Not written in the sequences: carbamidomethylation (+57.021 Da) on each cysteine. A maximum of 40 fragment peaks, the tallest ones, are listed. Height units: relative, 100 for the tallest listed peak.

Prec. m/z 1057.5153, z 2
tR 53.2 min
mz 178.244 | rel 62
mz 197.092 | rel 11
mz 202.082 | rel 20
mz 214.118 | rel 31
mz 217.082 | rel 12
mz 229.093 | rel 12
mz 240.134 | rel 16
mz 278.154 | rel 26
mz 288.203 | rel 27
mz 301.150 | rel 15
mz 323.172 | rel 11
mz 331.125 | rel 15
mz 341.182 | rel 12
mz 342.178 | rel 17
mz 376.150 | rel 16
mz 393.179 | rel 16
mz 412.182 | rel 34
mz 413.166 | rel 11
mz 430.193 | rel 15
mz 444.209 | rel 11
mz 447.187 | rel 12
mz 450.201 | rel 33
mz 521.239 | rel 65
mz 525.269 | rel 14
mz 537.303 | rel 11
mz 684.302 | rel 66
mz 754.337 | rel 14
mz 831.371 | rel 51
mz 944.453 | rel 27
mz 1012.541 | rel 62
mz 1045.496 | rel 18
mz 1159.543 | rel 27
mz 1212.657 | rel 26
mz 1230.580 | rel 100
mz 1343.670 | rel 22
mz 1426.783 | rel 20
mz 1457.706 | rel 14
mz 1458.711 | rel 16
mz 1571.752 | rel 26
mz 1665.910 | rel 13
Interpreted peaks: b(2)-NH3 = 197.092 | int NS = 202.082 | b(2) = 214.118 | int SE = 217.082 | int NN = 229.093 | y(2) = 278.154 | b(3) = 301.150 | int NSE = 331.125 | int INN = 342.178 | y(3)-NH3 = 376.150 | y(3) = 393.179 | b(4)-H2O = 412.182 | b(4)-NH3 = 413.166 | b(4) = 430.193 | int NSEI = 444.209 | y(4) = 450.201 | y(5) = 521.239 | b(5)-H2O = 525.269 | y(6) = 684.302 | b(7)-NH3 = 754.337 | y(7) = 831.371 | y(8) = 944.453 | y(9) = 1045.496 | y(10) = 1159.543 | y(11) = 1230.580 | y(12) = 1343.670 | y(13) = 1457.706 | y(13) isotope = 1458.711 | y(14) = 1571.752
Putative peptide: VNSEINNIANTLFYAGDMK (prob. 0.99)
Backbone bonds with an ion: 16 of 18 | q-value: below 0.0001 | Neutral mass: 2113.016 Da | Residues the ladder does not order: V1-N2, M18-K19

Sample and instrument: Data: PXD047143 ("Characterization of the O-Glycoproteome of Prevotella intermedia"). Origin (species): Prevotella intermedia ATCC 25611 = DSM 20706. The sample: strain: ATCC 25611. Enzymatic digestion was performed using trypsin. Recorded on Orbitrap Fusion Lumos.